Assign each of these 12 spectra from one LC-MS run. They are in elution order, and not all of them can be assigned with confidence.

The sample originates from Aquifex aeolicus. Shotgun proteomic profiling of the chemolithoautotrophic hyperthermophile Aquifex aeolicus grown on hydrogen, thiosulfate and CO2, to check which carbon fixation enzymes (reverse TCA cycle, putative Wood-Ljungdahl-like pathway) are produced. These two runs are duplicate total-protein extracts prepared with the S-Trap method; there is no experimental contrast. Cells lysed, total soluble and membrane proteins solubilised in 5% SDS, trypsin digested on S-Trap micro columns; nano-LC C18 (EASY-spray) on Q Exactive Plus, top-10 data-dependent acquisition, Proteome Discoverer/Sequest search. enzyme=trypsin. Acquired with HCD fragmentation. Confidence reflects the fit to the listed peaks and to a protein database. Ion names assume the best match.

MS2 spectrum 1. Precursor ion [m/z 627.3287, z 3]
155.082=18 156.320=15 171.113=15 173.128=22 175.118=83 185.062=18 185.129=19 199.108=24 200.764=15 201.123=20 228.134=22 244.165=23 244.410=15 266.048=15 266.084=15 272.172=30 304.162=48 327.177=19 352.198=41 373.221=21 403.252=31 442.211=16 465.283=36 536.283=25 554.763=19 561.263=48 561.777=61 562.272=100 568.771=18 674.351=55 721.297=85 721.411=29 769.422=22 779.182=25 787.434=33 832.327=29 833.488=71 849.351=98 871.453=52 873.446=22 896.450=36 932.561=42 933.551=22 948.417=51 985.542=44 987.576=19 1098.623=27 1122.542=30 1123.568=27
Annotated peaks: none
Hits: no reliable match

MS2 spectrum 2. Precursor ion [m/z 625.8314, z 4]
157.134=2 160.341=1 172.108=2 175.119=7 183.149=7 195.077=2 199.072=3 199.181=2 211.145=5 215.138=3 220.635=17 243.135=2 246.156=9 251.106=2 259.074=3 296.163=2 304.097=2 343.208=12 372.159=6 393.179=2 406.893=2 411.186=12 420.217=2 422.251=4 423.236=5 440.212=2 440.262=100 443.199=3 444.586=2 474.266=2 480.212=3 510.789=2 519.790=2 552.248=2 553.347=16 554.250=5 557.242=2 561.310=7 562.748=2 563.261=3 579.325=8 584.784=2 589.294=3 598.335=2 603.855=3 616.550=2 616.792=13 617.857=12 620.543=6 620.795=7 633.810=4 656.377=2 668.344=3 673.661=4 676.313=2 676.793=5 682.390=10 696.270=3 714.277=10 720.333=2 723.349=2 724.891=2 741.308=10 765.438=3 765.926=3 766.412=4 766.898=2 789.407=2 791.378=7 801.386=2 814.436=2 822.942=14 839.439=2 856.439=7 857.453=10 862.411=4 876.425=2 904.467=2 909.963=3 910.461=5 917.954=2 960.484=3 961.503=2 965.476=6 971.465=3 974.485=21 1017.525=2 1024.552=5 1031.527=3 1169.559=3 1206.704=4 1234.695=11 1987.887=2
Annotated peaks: 175.119 = y1 +R | 246.156 = y2 +A | 343.208 = y3 +P | 172.108 = y3^2+ | 440.262 = y4 +P | 220.635 = y4^2+ | 553.347 = y5 +I | 682.390 = y6 +E | 856.439 = y7 +C[+71.0371] | 971.465 = y8 +D | 1169.559 = y10 +PT | 633.810 = y11^2+ +P | 961.503 = y17^2+ | 211.145 = b2 +LP | 579.325 = b5 +PRD | 839.439 = b7 +PY | 519.790 = b9^2+ +KA | 1234.695 = b11 +PV | 617.857 = b11^2+ | 444.586 = b12^3+ +P | 822.942 = b15^2+ +PTD | 909.963 = b16^2+ +C[+71.0371] | 974.485 = b17^2+ +E | 422.251 = y4-H2O | 423.236 = y4-NH3 | 723.349 = y13-NH3^2+ | 904.467 = y16-NH3^2+ | 561.310 = b5-H2O | 510.789 = b9-H2O^2+ | 814.436 = b15-NH3^2+ | 965.476 = b17-H2O^2+ | 183.149 = a2 | 1206.704 = a11 | 215.138 = internal EI-CO | 243.135 = internal EI | 296.163 = internal PPT | 304.097 = internal C[+71.0371]E | 411.186 = internal PPTD | 656.377 = internal PYKAPV | 714.277 = internal PPTDC[+71.0371]E | 910.461 = b16^2+ 13C
Hits:
- LPPRDPYKAPVPPTDC[+71.0371]EIPPAR: strong, 90%
PTMs: propionamide on C16
Precursor error: +0.8 ppm
Organism: Aquifex aeolicus

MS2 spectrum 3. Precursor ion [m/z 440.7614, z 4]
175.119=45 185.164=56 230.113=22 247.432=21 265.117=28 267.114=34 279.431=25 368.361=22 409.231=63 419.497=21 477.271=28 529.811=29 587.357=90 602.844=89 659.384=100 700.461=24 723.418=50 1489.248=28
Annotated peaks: 175.119 = y1 +R | 602.844 = y10^2+ | 659.384 = y11^2+ +L | 723.418 = y12^2+ +Q | 185.164 = a2 | 230.113 = internal TQ
Hits:
- VLTQLFVDRGVKLDR via the M+1 peak: strong, 90%
PTMs: none
Organism: Aquifex aeolicus

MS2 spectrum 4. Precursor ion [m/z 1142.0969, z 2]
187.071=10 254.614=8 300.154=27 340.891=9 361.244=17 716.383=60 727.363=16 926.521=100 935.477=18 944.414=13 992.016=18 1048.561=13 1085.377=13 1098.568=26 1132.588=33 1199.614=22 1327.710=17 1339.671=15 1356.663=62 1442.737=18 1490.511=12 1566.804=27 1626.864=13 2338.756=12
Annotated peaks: 361.244 = y3 +TLK | 716.383 = y6 +PEE | 926.521 = y8 +PL | 1098.568 = y10 +GD | 1199.614 = y11 +T | 1327.710 = y12 +K | 1442.737 = y13 +D | 1626.864 = y15 +AI | 935.477 = y18^2+ +GGE | 992.016 = y19^2+ +I | 1048.561 = y20^2+ +L | 187.071 = b2 +EG | 300.154 = b3 +L | 727.363 = b8 | 1356.663 = b14 | 1566.804 = b16 +PL | 1132.588 = precursor-H2O^2+
Hits:
- EGLIGGEAIDKTGDPLPEETLK via the M+1 peak: very strong, 98%
PTMs: none
Organism: Aquifex aeolicus

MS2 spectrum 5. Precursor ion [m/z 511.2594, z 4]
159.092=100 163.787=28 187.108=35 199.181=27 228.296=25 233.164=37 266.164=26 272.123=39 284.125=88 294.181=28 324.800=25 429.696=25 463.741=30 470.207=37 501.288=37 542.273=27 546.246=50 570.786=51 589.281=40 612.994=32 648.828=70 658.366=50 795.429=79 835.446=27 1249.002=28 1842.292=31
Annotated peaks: 658.366 = y5 | 795.429 = y6 +H | 463.741 = y7^2+ +M | 570.786 = y9^2+ +DV | 648.828 = y11^2+ +GV | 589.281 = y15^3+ | 272.123 = internal GVD | 284.125 = internal PGE | 470.207 = internal PGEW | 159.092 = imm W
Hits:
- FKPGEWGVDVMHFNLHK via the M+1 peak: strong, 90%
PTMs: none
Organism: Aquifex aeolicus

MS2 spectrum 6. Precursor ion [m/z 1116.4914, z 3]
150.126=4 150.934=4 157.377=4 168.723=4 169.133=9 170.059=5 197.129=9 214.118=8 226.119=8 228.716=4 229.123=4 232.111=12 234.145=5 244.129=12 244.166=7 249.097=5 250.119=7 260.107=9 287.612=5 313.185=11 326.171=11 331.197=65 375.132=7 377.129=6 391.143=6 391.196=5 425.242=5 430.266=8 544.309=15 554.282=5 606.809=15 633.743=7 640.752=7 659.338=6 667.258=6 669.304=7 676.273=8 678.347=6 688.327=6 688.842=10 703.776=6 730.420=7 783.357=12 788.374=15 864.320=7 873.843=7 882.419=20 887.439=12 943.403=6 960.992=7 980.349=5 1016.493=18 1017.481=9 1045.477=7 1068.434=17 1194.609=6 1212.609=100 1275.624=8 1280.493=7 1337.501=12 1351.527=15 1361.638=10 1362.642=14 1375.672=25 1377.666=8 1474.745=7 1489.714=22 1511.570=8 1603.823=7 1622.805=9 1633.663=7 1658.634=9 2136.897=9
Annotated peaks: 234.145 = y2 +SK | 331.197 = y3 +P | 430.266 = y4 +V | 544.309 = y5 +N | 659.338 = y6 +D | 788.374 = y7 +E | 887.439 = y8 +V | 1016.493 = y9 +E | 1212.609 = y11 +PV | 606.809 = y11^2+ | 1375.672 = y12 +Y | 1489.714 = y13 +N | 260.107 = b2 +C[+57.0215]V | 375.132 = b3 +D | 1280.493 = b10 | 640.752 = b10^2+ | 1351.527 = b11 +A | 676.273 = b11^2+ | 1511.570 = b12 +C[+57.0215] | 1658.634 = b13 +F | 1068.434 = b17^2+ | 313.185 = y3-H2O | 1194.609 = y11-H2O | 667.258 = b11-H2O^2+ | 864.320 = b14-H2O^2+ | 232.111 = a2 | 169.133 = internal PV-CO | 197.129 = internal PV | 214.118 = internal NV | 244.129 = internal DK | 326.171 = internal PVE | 391.196 = internal LNY | 425.242 = internal PVEV | 554.282 = internal PVEVE
Hits:
- C[+57.0215]VDKPE[+14.0157]DFC[+57.0215]DAC[+57.0215]FSLNYPVEVEDNVPSK: very weak, 30%
- C[+57.0215]VDKPEDFC[+57.0215]D[+14.0157]AC[+57.0215]FSLNYPVEVEDNVPSK: very weak, 25%
- C[+57.0215]VDKPED[+14.0157]FC[+57.0215]DAC[+57.0215]FSLNYPVEVEDNVPSK: very weak, 25%
- C[+57.0215]VDK[+14.0157]PEDFC[+57.0215]DAC[+57.0215]FSLNYPVEVEDNVPSK: very weak, 5%
Localization is not certain.
Organism: Aquifex aeolicus

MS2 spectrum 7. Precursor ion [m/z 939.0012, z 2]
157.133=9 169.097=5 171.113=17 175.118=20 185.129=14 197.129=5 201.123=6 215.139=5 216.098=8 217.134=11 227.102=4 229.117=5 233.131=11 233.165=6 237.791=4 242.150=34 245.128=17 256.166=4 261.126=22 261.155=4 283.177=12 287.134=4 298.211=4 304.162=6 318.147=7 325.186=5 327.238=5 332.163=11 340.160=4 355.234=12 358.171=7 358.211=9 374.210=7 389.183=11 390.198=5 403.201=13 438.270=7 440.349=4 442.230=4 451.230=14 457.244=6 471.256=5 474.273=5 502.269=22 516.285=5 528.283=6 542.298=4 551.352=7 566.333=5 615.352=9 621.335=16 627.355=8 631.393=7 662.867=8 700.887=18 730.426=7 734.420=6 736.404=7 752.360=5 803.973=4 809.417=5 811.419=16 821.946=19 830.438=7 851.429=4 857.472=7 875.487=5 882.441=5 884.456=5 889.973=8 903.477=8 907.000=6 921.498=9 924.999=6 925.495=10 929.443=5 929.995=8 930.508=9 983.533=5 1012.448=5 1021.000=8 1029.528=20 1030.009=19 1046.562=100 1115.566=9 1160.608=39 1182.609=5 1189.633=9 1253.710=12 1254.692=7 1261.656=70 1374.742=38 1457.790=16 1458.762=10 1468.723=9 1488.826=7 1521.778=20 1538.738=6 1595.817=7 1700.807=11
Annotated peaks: 175.118 = y1 +R | 304.162 = y2 +E | 451.230 = y3 +F | 621.335 = y5 +GI | 734.420 = y6 +L | 1046.562 = y9 +PNT | 1160.608 = y10 +N | 1261.656 = y11 +T | 1374.742 = y12 +I | 1521.778 = y13 +M[+15.9949] | 171.113 = b2 +VA | 242.150 = b3 +A | 355.234 = b4 +L | 502.269 = b5 +M[+15.9949] | 615.352 = b6 +I | 830.438 = b8 +TN | 287.134 = y2-NH3 | 1029.528 = y9-NH3 | 809.417 = y14-NH3^2+ | 438.270 = b5-CH4SO | 551.352 = b6-CH4SO | 327.238 = a4 | 474.273 = a5 | 929.995 = precursor-NH3^2+ | 157.133 = internal AL-CO | 185.129 = internal AL | 197.129 = internal IT-H2O | 215.139 = internal IT | 216.098 = internal TN | 233.131 = internal LM[+15.9949]-CO | 256.166 = internal AAL | 261.126 = internal LM[+15.9949] | 332.163 = internal ALM[+15.9949] | 374.210 = internal LM[+15.9949]I | 403.201 = internal AALM[+15.9949]
Hits:
- VAALM[+15.9949]ITNPNTLGIFER via the M+1 peak: very strong, 99%
PTMs: oxidation on M5
Organism: Aquifex aeolicus

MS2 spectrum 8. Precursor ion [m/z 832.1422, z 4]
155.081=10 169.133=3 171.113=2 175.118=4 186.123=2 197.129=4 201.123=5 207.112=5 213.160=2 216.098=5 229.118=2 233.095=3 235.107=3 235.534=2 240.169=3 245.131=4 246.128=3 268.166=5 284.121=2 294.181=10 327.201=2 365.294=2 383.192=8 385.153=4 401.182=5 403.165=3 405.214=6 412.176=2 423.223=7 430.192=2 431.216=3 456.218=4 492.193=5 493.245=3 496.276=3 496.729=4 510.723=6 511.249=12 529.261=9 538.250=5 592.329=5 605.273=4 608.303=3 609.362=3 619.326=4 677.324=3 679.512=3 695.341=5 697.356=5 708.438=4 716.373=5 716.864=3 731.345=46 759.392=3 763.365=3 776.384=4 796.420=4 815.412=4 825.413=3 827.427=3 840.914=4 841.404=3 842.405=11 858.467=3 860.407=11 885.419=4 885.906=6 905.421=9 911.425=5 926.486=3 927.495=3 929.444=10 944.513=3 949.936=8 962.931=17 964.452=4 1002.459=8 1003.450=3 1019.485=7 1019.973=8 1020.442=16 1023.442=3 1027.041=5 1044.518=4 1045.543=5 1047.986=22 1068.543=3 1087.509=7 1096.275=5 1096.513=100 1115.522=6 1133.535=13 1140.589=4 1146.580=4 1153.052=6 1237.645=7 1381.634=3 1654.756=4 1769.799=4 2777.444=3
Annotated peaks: 294.181 = y2 +FK | 423.223 = y3 +E | 538.250 = y4 +D | 776.384 = y12^2+ | 905.421 = y14^2+ +EE | 962.931 = y15^2+ +D | 1019.485 = y16^2+ +I | 1047.986 = y17^2+ +G | 1096.513 = y18^2+ +P | 731.345 = y18^3+ | 1153.052 = y19^2+ +L | 430.192 = b4 | 529.261 = b5 +V | 860.407 = b8 +PSF | 1020.442 = b9 +C[+57.0215] | 510.723 = b9^2+ | 1133.535 = b10 +L | 405.214 = y3-H2O | 1087.509 = y18-H2O^2+ | 412.176 = b4-H2O | 511.249 = b5-H2O | 608.303 = b6-H2O | 695.341 = b7-H2O | 842.405 = b8-H2O | 1115.522 = b10-H2O | 155.081 = internal PG | 169.133 = internal VP-CO | 171.113 = internal GI | 197.129 = internal VP | 201.123 = internal ID-CO | 207.112 = internal SF-CO | 229.118 = internal ID | 235.107 = internal SF | 268.166 = internal LPG | 383.192 = internal PGID | 385.153 = internal EIC[+57.0215]-H2O | 403.165 = internal EIC[+57.0215] | 492.193 = internal PSFC[+57.0215] | 605.273 = internal PSFC[+57.0215]L
Hits:
- EGDKVPSFC[+57.0215]LPGIDEEVNEREIC[+57.0215]IDEFK via the M+1 peak: very strong, 99%
PTMs: carbamidomethylation on C9 and carbamidomethylation on C23
Organism: Aquifex aeolicus

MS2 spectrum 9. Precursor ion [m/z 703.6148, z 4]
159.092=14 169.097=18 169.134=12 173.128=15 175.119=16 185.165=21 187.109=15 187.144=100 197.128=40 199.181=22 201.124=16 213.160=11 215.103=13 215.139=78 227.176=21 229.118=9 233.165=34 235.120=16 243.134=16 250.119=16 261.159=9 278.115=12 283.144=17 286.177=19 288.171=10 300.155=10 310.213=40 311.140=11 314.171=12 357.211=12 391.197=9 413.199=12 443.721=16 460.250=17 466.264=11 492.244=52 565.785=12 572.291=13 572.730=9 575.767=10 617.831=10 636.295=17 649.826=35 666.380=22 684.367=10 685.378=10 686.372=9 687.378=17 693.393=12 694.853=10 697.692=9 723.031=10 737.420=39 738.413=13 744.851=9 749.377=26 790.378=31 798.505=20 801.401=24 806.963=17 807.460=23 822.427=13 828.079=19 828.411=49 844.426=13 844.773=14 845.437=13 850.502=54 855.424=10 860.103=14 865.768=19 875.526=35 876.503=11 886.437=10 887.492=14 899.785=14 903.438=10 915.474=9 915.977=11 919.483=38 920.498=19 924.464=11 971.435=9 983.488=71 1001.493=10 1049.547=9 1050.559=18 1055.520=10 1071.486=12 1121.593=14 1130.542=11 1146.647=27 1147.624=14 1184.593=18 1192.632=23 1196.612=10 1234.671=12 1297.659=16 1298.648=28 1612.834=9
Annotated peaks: 175.119 = y1 +R | 636.295 = y5 | 749.377 = y6 +L | 886.437 = y7 +H | 443.721 = y7^2+ | 983.488 = y8 +P | 492.244 = y8^2+ | 1130.542 = y9 +F | 565.785 = y9^2+ | 1298.648 = y11 +PA | 649.826 = y11^2+ | 723.031 = y18^3+ | 790.378 = y20^3+ +SD | 828.079 = y21^3+ +I | 865.768 = y22^3+ +L | 215.139 = b2 +IT | 1196.612 = b21^2+ | 572.291 = y5-CH4SO | 685.378 = y6-CH4SO | 460.250 = y8-CH4SO^2+ | 617.831 = y11-CH4SO^2+ | 197.128 = b2-H2O | 310.213 = b3-H2O | 187.144 = a2 | 159.092 = imm W | 828.411 = y21^3+ 13C
Hits:
- ITLISDRPYFGFTPAFPHLAM[+15.9949]GWR via the M+2 peak: very strong, 98%
PTMs: oxidation on M21
Organism: Aquifex aeolicus

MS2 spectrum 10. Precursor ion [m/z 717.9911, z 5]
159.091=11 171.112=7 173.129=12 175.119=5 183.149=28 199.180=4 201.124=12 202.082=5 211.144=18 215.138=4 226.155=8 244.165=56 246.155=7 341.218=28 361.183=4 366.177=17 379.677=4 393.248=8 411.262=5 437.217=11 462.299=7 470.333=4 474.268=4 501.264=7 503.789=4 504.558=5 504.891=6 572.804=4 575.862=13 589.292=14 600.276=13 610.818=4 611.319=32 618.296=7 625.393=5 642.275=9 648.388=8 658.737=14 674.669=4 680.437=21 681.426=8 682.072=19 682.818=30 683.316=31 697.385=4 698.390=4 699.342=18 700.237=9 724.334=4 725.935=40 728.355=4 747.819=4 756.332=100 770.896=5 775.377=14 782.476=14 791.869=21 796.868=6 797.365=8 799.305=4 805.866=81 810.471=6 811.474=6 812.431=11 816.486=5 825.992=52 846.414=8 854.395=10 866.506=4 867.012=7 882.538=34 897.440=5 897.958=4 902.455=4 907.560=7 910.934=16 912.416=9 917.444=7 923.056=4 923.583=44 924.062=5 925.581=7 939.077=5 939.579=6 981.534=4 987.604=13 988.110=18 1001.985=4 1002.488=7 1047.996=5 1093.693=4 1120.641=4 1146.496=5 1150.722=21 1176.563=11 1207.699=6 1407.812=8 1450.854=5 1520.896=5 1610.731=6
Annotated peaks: 244.165 = y2 +PK | 470.333 = y4 +LL | 923.583 = y8 | 462.299 = y8^2+ | 1093.693 = y10 +GI | 1150.722 = y11 +G | 575.862 = y11^2+ | 625.393 = y12^2+ +V | 1450.854 = y14 +SN | 725.935 = y14^2+ | 782.476 = y15^2+ +I | 825.992 = y16^2+ +S | 882.538 = y17^2+ +I | 939.077 = y18^2+ +L | 987.604 = y19^2+ +P | 658.737 = y19^3+ | 366.177 = b3 +DIH | 437.217 = b4 +A | 600.276 = b5 +Y | 699.342 = b6 +V | 812.431 = b7 +I | 618.296 = b12^2+ | 682.818 = b13^2+ +E | 756.332 = b14^2+ +M[+15.9949] | 504.558 = b14^3+ | 1610.731 = b15 +V | 805.866 = b15^2+ | 854.395 = b16^2+ +P | 910.934 = b17^2+ +L | 226.155 = y2-H2O | 796.868 = b15-H2O^2+ | 1001.985 = b19-H2O^2+ | 201.124 = a2 | 171.112 = internal IG | 183.149 = internal PL-CO | 202.082 = internal SN | 211.144 = internal PL | 411.262 = internal PLIS | 680.437 = internal PLKDLL | 504.891 = b14^3+ 13C | 683.316 = b13^2+ 13C | 797.365 = b15-H2O^2+ 13C | 939.579 = y18^2+ 13C | 988.110 = y19^2+ 13C | 1002.488 = b19-H2O^2+ 13C
Hits:
- DIHAYVIGGHGDEM[+15.9949]VPLISISNVGGIPLKDLLPK via the M+2 peak: strong, 90%
- DIHAYVIGGHGDEM[+15.9949]VPLISLSNVGGIPLKDLIPK via the M+2 peak: very weak, 10%
I/L variants: identical fragment masses.
PTMs: oxidation on M14
Organism: Aquifex aeolicus

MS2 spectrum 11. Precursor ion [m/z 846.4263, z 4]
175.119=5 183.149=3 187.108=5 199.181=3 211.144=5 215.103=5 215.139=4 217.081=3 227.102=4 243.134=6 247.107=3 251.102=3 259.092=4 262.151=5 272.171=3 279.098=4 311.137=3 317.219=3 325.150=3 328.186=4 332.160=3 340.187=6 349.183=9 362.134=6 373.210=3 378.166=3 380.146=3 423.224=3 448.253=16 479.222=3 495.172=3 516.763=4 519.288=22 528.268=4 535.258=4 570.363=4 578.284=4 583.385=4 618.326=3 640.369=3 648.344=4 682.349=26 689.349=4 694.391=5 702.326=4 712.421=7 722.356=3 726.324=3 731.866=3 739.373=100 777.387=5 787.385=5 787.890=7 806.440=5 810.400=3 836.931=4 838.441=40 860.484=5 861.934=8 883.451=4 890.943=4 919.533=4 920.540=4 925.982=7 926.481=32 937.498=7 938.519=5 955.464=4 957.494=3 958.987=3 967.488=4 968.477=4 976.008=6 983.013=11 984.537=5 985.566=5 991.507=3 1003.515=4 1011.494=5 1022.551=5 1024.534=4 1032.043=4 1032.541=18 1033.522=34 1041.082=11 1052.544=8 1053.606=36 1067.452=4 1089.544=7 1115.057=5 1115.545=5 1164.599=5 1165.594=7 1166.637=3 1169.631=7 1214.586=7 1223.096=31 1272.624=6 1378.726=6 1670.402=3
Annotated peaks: 175.119 = y1 +R | 262.151 = y2 +S | 349.183 = y3 +S | 448.253 = y4 +V | 519.288 = y5 +A | 682.349 = y6 +Y | 739.373 = y7 +G | 838.441 = y8 +V | 937.498 = y9 +V | 1052.544 = y10 +D | 787.385 = y21^3+ | 583.385 = b5 | 712.421 = b6 +E | 1022.551 = b8 +FY | 1378.726 = b11 +ENL | 926.481 = b15^2+ | 976.008 = b16^2+ +V | 1033.522 = b17^2+ +D | 689.349 = b17^3+ | 1115.057 = b18^2+ +Y | 777.387 = b19^3+ +T | 1223.096 = b20^2+ +D | 1272.624 = b21^2+ +V | 332.160 = y3-NH3 | 722.356 = y7-NH3 | 211.144 = b2-NH3 | 340.187 = b3-NH3 | 967.488 = b16-NH3^2+ | 1214.586 = b20-NH3^2+ | 187.108 = internal SV | 215.103 = internal VD | 215.139 = internal EL-CO | 217.081 = internal ES | 243.134 = internal EL | 251.102 = internal DY-CO | 259.092 = internal EE | 279.098 = internal DY | 311.137 = internal FY | 362.134 = internal DYT-H2O | 378.166 = internal VDY | 380.146 = internal DYT | 495.172 = internal DYTD
Hits:
- VKELLEFYENLKEESVDYTDVVGYAVSSR via the M+1 peak: very strong, 99%
PTMs: none
Organism: Aquifex aeolicus

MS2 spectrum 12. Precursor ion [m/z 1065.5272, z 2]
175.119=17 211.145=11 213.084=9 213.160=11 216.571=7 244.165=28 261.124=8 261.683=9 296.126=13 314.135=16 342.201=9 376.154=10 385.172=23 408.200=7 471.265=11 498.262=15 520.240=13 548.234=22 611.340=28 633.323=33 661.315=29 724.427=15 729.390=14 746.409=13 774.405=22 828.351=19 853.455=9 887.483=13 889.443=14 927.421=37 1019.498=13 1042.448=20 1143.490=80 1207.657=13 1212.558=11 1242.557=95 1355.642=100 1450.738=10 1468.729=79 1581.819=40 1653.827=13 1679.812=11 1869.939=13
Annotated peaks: 175.119 = y1 +R | 828.351 = y6 | 927.421 = y7 +V | 1042.448 = y8 +D | 1143.490 = y9 +T | 1242.557 = y10 +V | 1355.642 = y11 +L | 1468.729 = y12 +L | 1581.819 = y13 +L | 261.124 = b2 +YP | 376.154 = b3 +D | 548.234 = b5 +TA | 661.315 = b6 +L | 774.405 = b7 +L | 887.483 = b8 +L | 1450.738 = y12-H2O | 520.240 = a5 | 633.323 = a6 | 746.409 = a7 | 213.160 = internal LV | 296.126 = internal PDT-H2O | 314.135 = internal PDT | 385.172 = internal PDTA | 611.340 = internal PDTALL
Hits:
- YPDTALLLVTDVC[+57.0215]GIYC[+57.0215]R via the M+1 peak: very strong, 99%
PTMs: carbamidomethylation on C13 and carbamidomethylation on C17
Organism: Aquifex aeolicus